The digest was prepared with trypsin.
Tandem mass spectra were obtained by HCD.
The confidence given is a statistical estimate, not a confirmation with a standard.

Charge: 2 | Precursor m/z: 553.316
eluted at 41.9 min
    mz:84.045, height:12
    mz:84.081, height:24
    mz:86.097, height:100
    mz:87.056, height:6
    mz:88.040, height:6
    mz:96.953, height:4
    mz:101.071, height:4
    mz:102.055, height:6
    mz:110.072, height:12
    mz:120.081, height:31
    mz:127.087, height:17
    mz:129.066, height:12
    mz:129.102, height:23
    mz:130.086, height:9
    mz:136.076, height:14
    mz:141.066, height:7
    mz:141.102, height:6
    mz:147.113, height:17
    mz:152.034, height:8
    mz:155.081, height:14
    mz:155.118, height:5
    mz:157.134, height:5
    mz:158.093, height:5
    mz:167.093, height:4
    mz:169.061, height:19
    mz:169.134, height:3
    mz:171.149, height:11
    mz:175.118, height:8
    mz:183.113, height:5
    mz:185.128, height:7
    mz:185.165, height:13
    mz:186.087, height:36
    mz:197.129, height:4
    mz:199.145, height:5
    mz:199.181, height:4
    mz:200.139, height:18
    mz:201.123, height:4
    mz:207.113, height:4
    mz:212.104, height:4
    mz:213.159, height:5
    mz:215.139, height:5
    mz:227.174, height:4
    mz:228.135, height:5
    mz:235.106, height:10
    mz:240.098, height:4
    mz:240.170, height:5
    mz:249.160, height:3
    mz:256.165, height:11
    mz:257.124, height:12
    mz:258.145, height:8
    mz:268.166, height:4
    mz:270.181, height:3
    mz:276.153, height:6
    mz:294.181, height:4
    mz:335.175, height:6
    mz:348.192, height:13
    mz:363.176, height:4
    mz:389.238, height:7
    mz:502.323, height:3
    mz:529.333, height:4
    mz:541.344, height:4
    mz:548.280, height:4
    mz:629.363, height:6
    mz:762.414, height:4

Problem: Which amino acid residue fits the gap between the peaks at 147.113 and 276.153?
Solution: They sit 129.040 apart, and that matches glutamate (E) (residue mass 129.043).

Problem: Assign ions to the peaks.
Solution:
immonium E-H2O: 84.05
immonium K-NH3: 84.08
immonium L/I: 86.10
immonium Q: 101.07
immonium E: 102.06
y1-H2O: 129.10
y1-NH3: 130.09
immonium Y: 136.08
y1: 147.11
a2: 158.09
b2-NH3: 169.06
b2: 186.09
b3-NH3: 240.10
internal-ALA: 256.17
b3: 257.12
y2-H2O: 258.15
y2: 276.15
internal-LAY: 348.19
y3: 389.24
y4: 502.32

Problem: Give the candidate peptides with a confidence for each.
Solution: GQALAYLLEK
Confidence: almost certain

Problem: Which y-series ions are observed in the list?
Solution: y1, y2, y3 and y4.

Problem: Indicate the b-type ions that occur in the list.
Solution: b2 and b3.